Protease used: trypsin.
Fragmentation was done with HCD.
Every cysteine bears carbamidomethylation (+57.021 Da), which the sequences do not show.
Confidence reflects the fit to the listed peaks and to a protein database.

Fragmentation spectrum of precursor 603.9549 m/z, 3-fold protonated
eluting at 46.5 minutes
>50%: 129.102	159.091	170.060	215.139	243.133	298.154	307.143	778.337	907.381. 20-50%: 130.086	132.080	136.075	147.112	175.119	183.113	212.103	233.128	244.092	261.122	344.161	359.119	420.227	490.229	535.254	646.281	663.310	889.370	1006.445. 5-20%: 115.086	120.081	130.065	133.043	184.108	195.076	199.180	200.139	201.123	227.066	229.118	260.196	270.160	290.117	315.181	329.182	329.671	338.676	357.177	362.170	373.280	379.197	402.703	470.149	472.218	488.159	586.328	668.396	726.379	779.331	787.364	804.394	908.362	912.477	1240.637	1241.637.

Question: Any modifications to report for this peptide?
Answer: No modifications to list.

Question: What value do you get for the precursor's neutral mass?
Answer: The neutral mass is 1808.843 Da, from (m/z − 1.00728) × 3.

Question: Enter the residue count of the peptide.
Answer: It contains 14 residues.

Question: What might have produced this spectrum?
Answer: WKPYTQVEDQDLCK - very strong

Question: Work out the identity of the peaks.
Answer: {"147.112": "y1", "307.143": "y2", "420.227": "y3", "535.254": "y4", "663.310": "y5", "778.337": "y6", "907.381": "y7", "1006.445": "y8", "315.181": "b2", "338.676": "b5 2+", "402.703": "b6 2+", "129.102": "y1-H2O", "130.086": "y1-NH3", "290.117": "y2-NH3", "646.281": "y5-NH3", "889.370": "y7-H2O", "298.154": "b2-NH3", "329.671": "b5-H2O 2+", "201.123": "int. VE-CO", "229.118": "int. VE", "233.128": "int. PY-CO", "244.092": "int. DQ", "261.122": "int. PY", "329.182": "int. TQV", "344.161": "int. PYT-H2O", "357.177": "int. QVE", "359.119": "int. DQD", "362.170": "int. PYT", "488.159": "int. EDQD", "490.229": "int. PYTQ", "133.043": "imm(C(cam))", "136.075": "imm(Y)", "159.091": "imm(W)"}